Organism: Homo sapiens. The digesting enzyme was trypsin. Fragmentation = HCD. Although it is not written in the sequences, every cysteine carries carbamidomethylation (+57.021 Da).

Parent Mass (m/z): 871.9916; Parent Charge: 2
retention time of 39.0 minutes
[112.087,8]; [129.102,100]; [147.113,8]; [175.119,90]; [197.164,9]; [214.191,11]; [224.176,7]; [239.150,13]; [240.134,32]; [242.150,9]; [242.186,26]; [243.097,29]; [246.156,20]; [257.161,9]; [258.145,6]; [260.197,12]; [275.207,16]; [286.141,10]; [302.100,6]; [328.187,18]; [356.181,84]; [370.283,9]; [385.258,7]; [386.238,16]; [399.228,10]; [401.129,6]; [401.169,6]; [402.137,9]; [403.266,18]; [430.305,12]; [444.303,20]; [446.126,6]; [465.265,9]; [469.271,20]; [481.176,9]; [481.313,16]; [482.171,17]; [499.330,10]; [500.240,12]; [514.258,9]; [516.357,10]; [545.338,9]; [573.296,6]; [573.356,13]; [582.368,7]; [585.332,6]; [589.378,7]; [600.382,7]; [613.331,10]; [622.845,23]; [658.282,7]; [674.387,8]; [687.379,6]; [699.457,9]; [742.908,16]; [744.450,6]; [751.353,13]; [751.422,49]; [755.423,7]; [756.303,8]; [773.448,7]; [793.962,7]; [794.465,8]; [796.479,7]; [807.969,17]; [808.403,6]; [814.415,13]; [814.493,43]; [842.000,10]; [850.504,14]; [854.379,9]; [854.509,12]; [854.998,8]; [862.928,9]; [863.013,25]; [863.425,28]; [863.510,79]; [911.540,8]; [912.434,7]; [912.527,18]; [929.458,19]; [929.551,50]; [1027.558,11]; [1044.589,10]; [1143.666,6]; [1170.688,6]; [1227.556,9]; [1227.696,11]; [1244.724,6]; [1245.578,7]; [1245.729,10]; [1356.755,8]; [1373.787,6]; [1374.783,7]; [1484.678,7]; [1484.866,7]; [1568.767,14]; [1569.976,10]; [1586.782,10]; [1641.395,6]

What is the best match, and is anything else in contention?
1. KIKETVDQVEELRR (0.99)

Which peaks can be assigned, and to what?
112.087 = R-NH3 immonium, 175.119 = y1, 214.191 = a2, 224.176 = b2-H2O, 242.186 = b2, 370.283 = b3, 399.228 = b7-NH3++, 444.303 = y3, 465.265 = y7++, 481.313 = b4-H2O, 499.330 = b4, 514.258 = y8-NH3++, 573.356 = y4, 582.368 = b5-H2O, 600.382 = b5, 622.845 = y10++, 699.457 = b6, 742.908 = y12-NH3++

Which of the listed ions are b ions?
b2, b3, b4, b5 and b6.